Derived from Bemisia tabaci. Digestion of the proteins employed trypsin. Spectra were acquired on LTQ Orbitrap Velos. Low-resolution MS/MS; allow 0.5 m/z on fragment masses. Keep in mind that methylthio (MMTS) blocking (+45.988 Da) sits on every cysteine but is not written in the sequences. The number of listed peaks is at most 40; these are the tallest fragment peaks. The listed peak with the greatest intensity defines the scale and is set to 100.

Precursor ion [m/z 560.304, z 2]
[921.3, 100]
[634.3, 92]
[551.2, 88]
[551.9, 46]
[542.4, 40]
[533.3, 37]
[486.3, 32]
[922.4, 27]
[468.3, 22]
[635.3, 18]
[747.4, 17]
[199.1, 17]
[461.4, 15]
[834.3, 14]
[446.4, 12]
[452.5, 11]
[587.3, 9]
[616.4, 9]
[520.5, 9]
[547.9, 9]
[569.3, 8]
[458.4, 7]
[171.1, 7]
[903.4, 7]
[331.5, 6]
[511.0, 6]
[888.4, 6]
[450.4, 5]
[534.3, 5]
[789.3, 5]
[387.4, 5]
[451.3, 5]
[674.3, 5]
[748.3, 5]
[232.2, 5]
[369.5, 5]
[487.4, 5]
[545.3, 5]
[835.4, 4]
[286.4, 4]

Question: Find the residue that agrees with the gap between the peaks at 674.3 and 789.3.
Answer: The difference is 115.0, which corresponds to aspartate (D), residue mass 115.0.

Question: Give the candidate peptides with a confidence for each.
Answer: VVSSLTSDVGR
Probability correct: 0.99

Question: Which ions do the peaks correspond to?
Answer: a2 (171.1); b2 (199.1); y2 (232.2); y4 (446.4); a5 (458.4); y9++ (461.4); b5-H2O (468.3); b5 (486.3); b5 M+1 (487.4); y5 (533.3); y5 M+1 (534.3); precursor-H2O++ (551.2); b6-H2O (569.3); b6 (587.3); y6 (634.3); y6 M+1 (635.3); b7 (674.3); y7 (747.4); y7 M+1 (748.3); b8 (789.3); y8 (834.3); y8 M+1 (835.4); b9 (888.4); y9-H2O (903.4); y9 (921.3); y9 M+1 (922.4)

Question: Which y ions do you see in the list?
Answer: y2, y4, y5, y6, y7, y8 and y9.